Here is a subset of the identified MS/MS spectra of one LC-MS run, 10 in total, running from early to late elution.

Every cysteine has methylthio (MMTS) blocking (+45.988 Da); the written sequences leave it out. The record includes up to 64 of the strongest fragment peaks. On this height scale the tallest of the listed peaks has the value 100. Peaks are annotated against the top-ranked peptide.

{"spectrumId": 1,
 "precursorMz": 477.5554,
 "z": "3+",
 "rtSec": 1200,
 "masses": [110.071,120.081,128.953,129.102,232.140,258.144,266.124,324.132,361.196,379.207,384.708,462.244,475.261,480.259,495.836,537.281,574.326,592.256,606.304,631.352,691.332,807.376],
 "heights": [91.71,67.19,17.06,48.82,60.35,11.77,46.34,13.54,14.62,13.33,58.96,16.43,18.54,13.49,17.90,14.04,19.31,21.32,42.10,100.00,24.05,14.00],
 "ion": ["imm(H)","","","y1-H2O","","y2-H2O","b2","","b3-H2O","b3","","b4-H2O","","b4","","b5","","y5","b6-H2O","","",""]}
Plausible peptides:
  HQLTGSNTDSNEK	90%
Protein match: Vacuolar membrane protein PEP3 (PEP3, P27801)

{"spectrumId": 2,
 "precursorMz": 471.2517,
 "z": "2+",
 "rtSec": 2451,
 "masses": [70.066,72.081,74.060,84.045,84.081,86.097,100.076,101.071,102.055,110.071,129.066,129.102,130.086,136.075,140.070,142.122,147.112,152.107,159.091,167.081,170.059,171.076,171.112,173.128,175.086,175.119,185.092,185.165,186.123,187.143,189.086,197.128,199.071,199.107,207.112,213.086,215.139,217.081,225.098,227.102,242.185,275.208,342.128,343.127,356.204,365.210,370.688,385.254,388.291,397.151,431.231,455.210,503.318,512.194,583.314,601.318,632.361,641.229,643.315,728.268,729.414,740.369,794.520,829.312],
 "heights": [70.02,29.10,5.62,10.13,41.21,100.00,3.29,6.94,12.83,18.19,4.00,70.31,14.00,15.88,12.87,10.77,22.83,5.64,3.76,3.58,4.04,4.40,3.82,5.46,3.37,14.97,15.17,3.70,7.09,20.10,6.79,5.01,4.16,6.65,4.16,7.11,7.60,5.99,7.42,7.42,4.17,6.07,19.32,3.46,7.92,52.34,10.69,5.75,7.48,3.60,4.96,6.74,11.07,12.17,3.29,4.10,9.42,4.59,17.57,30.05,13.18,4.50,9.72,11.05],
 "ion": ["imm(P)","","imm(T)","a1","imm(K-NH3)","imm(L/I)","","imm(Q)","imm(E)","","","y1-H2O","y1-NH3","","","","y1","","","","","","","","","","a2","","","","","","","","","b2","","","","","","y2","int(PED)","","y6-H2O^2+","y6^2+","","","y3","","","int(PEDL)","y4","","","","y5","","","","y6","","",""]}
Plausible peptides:
  [-17.0265]-QTPEDLKK	99%
Protein match: E3 ubiquitin-protein ligase RSP5 (RSP5, P39940)

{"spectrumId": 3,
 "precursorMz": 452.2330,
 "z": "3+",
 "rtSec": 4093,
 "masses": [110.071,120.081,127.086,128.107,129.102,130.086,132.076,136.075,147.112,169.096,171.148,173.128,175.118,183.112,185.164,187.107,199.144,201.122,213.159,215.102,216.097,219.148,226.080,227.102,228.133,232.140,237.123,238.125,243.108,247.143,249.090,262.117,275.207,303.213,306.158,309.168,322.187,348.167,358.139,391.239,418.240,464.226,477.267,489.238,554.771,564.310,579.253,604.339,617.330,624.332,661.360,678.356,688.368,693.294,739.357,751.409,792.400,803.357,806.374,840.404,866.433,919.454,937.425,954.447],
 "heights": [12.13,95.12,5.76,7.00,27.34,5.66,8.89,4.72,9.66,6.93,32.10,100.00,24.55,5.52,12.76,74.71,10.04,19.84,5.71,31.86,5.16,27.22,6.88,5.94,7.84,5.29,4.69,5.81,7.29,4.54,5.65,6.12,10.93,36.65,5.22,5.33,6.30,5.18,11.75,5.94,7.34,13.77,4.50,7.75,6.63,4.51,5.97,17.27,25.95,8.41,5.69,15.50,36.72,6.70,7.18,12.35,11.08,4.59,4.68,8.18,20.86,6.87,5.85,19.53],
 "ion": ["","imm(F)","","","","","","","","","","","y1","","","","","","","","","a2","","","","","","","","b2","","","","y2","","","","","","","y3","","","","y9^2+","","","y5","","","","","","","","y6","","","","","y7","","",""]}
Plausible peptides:
  VFNQDFSVDKR	90%
Protein match: Mitogen-activated protein kinase SLT2/MPK1 (SLT2, Q00772)

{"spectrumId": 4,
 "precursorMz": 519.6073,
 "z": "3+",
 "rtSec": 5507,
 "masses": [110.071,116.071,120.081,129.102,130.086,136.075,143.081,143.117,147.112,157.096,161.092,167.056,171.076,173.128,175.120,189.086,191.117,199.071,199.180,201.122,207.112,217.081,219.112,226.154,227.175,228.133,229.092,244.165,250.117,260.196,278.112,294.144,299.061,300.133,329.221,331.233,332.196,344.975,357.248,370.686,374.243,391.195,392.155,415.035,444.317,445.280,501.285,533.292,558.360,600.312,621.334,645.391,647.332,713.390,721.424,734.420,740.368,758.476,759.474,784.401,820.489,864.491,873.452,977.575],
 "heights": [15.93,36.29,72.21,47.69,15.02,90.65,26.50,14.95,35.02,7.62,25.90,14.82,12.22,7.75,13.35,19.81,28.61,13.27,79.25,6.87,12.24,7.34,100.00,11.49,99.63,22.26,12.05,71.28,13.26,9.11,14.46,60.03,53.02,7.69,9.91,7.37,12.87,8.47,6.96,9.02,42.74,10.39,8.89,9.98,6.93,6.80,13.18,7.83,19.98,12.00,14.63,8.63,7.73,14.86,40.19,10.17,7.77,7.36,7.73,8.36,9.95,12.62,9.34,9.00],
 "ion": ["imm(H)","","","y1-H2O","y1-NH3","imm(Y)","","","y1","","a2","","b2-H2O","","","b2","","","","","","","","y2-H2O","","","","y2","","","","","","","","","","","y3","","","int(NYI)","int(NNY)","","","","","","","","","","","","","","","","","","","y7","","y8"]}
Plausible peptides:
  STNNYIQEHLIPK	99%
Protein match: Inhibitory regulator protein IRA2 (IRA2, P19158)

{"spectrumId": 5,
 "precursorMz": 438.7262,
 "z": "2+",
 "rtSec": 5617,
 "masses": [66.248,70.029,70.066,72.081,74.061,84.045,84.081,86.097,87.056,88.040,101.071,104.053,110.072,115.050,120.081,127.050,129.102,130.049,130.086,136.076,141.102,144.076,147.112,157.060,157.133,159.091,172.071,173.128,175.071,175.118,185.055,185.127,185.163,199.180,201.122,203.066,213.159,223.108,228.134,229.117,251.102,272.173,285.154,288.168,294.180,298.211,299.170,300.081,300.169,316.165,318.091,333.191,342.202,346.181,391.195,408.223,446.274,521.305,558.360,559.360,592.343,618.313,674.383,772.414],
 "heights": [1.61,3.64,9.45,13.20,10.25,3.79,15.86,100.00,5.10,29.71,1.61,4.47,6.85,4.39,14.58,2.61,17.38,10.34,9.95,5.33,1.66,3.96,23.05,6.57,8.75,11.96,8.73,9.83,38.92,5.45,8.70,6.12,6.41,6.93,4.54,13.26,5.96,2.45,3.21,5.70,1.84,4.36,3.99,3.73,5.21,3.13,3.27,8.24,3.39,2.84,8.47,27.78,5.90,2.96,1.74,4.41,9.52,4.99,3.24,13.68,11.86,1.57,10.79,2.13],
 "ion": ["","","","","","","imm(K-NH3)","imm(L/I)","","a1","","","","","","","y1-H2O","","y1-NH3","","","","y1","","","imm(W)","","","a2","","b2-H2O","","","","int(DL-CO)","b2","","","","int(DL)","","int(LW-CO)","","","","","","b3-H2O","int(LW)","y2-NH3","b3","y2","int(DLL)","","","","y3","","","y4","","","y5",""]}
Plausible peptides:
  DSDLLWK	99%
Protein match: Ceramide synthase LAG1 (LAG1, P38703)
Probable second peptide in the scan: NGLALNFK (2+), giving b2 172.071, b3 285.154, y2 294.180, y3 408.223, y4 521.305, y5 592.343

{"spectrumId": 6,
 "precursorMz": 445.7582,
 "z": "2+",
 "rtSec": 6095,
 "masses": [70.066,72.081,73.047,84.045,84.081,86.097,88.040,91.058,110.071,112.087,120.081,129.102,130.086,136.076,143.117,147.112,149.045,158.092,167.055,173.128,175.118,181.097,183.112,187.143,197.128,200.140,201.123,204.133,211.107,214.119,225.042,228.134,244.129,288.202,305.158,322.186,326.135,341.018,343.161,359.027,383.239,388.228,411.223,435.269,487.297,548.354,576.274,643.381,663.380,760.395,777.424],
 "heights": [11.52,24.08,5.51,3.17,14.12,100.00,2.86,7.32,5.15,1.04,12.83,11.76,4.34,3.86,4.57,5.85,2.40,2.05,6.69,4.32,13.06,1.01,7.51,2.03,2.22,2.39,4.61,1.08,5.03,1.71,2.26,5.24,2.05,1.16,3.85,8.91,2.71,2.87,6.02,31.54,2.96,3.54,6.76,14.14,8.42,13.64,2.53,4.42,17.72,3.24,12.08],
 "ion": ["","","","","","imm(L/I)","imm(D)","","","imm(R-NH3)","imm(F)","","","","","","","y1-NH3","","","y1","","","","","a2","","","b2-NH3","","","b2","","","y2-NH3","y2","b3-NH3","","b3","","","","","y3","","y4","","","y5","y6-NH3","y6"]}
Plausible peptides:
  LNDLIFR	99%
Protein match: Nucleoporin NUP133 (NUP133, P36161)

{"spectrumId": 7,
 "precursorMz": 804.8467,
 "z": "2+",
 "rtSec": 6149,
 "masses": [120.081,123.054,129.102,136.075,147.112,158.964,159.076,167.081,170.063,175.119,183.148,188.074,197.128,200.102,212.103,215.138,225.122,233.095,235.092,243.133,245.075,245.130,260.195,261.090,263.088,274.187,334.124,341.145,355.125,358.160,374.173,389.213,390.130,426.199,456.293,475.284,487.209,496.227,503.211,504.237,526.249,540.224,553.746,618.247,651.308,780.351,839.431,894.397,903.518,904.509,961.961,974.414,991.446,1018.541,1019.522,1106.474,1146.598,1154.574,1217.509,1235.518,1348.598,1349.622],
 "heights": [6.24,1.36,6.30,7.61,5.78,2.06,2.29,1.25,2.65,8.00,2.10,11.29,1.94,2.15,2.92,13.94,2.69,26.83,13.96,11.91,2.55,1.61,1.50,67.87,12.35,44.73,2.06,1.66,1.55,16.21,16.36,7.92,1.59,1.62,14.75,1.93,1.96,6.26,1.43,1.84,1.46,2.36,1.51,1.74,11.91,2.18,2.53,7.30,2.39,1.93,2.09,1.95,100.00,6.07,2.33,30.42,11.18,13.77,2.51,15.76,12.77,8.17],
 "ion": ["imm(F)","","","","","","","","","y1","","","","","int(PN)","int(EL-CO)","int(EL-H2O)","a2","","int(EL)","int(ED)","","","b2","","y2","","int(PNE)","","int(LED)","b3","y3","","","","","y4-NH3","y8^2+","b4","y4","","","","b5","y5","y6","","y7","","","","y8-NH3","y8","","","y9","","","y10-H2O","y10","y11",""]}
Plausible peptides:
  MELEDPNEFDDVR	99%
Protein match: Metal homeostatis protein BSD2 (BSD2, P38356)

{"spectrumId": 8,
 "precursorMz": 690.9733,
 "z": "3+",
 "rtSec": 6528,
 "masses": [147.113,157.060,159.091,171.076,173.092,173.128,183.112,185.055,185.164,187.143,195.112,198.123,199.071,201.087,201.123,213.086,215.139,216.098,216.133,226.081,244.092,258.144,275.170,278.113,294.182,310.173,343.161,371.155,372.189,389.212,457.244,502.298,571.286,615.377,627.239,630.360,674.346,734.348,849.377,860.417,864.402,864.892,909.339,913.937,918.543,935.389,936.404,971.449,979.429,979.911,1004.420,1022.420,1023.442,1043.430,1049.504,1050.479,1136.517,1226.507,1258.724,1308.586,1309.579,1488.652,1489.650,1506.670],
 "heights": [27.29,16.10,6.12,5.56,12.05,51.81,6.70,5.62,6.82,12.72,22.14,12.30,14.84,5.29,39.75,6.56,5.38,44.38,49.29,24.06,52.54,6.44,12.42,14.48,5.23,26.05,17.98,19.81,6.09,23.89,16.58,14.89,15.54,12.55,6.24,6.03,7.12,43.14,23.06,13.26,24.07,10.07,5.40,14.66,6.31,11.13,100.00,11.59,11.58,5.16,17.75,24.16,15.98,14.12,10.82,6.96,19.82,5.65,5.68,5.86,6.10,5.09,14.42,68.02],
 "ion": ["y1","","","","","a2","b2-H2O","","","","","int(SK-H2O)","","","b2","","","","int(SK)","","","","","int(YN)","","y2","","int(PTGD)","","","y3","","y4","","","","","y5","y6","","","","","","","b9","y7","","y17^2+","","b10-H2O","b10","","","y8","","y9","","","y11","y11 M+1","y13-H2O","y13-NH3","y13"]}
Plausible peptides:
  ISCSKPTGDSLSDYNFYK	99%
Protein match: U3 small nucleolar RNA-associated protein 22 (UTP22, P53254)

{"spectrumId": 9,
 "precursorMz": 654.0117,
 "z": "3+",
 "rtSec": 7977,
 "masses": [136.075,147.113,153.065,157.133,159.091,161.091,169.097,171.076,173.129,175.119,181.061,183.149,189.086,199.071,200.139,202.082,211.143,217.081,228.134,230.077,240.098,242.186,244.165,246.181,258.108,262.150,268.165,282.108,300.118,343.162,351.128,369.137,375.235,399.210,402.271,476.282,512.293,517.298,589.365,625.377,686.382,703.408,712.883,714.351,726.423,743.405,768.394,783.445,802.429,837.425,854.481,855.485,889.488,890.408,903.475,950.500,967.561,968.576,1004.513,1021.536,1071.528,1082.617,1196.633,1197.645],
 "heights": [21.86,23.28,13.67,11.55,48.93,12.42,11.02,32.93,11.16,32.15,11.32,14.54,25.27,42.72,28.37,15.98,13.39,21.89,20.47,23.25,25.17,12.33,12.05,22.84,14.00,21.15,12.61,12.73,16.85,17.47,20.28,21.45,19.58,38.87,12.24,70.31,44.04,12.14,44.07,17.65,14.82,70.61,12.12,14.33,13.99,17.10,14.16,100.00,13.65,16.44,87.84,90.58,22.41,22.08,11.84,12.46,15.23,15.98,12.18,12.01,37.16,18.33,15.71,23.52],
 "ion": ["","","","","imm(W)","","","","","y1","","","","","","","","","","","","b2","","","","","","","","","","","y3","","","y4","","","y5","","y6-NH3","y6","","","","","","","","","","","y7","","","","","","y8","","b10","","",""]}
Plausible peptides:
  IKIDGTDVNDWNLTSLR	99%
Protein match: Alpha-factor-transporting ATPase (STE6, P12866)
Probable second peptide in the scan: ESTSENLDNLAGTILHSR (3+), giving b2 217.081, y2 262.150, y3 399.210, y4 512.293, y5 625.377, y6 726.423, y7 783.445, y8 854.481, y9 967.561, y11 1196.633

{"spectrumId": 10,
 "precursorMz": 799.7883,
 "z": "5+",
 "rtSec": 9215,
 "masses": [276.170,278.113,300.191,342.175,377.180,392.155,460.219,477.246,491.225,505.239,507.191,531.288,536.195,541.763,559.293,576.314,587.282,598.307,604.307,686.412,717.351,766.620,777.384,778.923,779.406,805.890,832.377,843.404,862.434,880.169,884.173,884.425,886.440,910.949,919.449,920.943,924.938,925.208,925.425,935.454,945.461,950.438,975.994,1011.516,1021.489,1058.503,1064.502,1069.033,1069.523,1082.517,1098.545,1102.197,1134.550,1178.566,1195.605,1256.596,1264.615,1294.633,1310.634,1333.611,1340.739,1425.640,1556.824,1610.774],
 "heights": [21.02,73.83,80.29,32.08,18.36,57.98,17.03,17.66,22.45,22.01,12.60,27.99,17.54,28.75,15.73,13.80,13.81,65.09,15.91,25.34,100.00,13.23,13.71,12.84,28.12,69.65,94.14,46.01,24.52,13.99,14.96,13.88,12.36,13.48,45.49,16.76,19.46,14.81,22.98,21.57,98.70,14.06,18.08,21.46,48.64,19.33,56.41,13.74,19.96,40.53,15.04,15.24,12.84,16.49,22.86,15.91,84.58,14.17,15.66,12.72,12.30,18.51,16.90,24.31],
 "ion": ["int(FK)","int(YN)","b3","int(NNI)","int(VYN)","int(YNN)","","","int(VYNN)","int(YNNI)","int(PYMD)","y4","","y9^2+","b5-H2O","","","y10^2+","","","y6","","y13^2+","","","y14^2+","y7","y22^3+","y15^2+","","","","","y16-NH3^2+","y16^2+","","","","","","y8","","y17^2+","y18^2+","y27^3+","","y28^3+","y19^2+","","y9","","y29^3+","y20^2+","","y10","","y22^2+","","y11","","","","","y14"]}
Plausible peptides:
  SIVYNNIEGSDFKPYMDALNIGKDDLHLDGELQDR	99%
Protein match: Cell membrane protein YLR413W (YLR413W, Q06689)

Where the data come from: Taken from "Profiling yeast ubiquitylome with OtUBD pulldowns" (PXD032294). The sample originates from Saccharomyces cerevisiae. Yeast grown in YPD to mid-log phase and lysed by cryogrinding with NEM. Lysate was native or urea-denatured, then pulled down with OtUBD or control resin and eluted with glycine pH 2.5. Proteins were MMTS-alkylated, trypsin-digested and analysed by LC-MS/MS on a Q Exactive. Conditions of this sample: material: whole cell lysate, affinity pulldown eluate; medium: YPD; time: mid-exponential phase. Proteolytic enzyme: trypsin. Instrument of acquisition: Q Exactive.